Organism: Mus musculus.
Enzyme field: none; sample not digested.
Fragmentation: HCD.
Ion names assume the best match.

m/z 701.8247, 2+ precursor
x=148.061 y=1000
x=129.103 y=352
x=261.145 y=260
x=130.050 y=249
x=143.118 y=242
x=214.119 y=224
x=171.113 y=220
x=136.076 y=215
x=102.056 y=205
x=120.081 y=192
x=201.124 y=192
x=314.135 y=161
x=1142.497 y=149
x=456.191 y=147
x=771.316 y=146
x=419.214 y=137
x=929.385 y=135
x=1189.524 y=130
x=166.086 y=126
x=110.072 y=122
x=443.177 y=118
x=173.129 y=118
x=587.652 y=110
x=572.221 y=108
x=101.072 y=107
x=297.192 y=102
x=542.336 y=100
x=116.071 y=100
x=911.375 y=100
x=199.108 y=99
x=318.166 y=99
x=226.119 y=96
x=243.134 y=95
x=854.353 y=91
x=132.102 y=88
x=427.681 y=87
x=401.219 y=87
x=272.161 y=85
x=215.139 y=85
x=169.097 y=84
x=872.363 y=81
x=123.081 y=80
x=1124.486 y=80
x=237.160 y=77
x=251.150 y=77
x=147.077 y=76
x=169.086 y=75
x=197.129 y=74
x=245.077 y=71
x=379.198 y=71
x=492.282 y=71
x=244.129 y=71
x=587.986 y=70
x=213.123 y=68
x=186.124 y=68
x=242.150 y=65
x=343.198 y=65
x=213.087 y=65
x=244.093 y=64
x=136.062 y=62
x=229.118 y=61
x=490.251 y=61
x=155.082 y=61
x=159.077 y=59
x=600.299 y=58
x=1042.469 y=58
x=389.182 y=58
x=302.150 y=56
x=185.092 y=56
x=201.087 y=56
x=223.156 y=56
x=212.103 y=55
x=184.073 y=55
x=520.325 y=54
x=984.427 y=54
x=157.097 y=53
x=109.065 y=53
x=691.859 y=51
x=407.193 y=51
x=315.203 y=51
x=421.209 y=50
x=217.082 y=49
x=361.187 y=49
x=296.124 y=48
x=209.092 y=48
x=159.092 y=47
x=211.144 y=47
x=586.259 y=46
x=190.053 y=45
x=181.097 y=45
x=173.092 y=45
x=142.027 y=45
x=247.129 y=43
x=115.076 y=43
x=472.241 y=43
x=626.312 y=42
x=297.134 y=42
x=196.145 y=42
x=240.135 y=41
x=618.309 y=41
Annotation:
148.061	y1+
261.145	y2+
318.166	y3+
419.214	y4+
490.251	y5+
618.309	y6+
1189.524	y11+
214.119	b3+
984.427	b10+
1142.497	b12+
130.050	y1-H2O+
243.134	y2-H2O+
472.241	y5-H2O+
600.299	y6-H2O+
1124.486	b12-H2O+
186.124	a3+
272.161	int. TGL
296.124	int. PTD-H2O
314.135	int. PTD
343.198	int. ATGL
443.177	int. PTDE
572.221	int. PTDEE
101.072	immonium Q
102.056	immonium E
Top hit: GGVPTDEEQATGLE (confident)
Modified residues: none
Elemental formula: C57H91N15O26
Explained intensity: 36%
Order taken from the database: G1-V3, P4-E8